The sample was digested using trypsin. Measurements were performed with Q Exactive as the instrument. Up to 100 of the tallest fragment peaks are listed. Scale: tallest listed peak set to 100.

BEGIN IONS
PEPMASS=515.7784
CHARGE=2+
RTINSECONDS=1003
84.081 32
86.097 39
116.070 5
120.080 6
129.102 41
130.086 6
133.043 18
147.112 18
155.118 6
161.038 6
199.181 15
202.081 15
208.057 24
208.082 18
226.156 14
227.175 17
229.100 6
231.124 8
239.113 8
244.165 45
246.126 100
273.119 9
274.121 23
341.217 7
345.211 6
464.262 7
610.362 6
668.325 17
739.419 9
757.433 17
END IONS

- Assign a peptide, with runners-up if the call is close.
  C[+57.0215]IFKHTPK
Estimated probability: 99%
Next best: none close

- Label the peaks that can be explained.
  147.112 -> y1, 244.165 -> y2, 345.211 -> y3, 610.362 -> y5, 757.433 -> y6, 274.121 -> b2, 129.102 -> y1-18, 130.086 -> y1-17, 226.156 -> y2-18, 464.262 -> y4-18, 739.419 -> y6-18, 133.043 -> a1, 246.126 -> a2, 239.113 -> int. HT, 84.081 -> imm K-17, 86.097 -> imm L/I, 120.080 -> imm F